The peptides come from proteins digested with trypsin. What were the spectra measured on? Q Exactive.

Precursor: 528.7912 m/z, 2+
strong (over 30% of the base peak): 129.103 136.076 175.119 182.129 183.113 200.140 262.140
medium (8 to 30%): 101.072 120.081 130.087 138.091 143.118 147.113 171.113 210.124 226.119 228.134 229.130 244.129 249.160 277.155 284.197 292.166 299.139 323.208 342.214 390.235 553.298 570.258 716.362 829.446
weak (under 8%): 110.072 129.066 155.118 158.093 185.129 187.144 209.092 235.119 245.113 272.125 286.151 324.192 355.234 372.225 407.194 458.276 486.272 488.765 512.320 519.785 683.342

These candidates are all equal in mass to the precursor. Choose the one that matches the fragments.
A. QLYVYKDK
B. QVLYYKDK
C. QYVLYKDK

B, sequence QVLYYKDK.

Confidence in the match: 0.99
Ion assignments: 101.072: a1; 129.103: y1-H2O; 130.087: y1-NH3; 136.076: imm(Y); 147.113: y1; 200.140: a2; 210.124: b2-H2O; 228.134: b2; 244.129: y2-H2O; 245.113: y2-NH3; 262.140: y2; 277.155: y4++; 292.166: YK internal; 323.208: b3-H2O; 324.192: b3-NH3; 372.225: y3-H2O; 390.235: y3; 407.194: YKD internal; 486.272: b4-H2O; 519.785: precursor-H2O++; 553.298: y4; 570.258: YYKD internal; 716.362: y5; 829.446: y6